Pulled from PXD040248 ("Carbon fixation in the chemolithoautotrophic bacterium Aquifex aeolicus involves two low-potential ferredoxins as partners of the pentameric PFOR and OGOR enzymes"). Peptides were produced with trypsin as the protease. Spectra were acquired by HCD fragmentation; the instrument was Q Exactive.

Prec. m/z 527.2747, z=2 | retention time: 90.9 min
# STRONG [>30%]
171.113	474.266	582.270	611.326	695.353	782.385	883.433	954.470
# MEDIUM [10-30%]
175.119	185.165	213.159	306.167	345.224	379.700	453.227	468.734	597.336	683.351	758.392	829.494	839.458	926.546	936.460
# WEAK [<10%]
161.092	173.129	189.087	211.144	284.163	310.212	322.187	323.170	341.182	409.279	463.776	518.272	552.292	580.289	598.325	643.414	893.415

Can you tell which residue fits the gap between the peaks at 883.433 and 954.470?
Gap of 71.037 observed, consistent with residue mass 71.037 for alanine (A).

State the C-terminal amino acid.
Arginine (R)

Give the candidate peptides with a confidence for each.
1. VATSIEMFR [0.99]

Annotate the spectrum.
* 175.12 = y1+ +R
* 322.19 = y2+ +F
* 453.23 = y3+ +M
* 582.27 = y4+ +E
* 695.35 = y5+ +I
* 782.39 = y6+ +S
* 883.43 = y7+ +T
* 954.47 = y8+ +A
* 171.11 = b2+ +VA
* 936.46 = y8-H2O+
* 468.73 = y8-H2O++
* 341.18 = b4-H2O+
* 518.27 = precursor-H2O++
* 161.09 = internal TS-CO
* 189.09 = internal TS

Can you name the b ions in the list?
b2.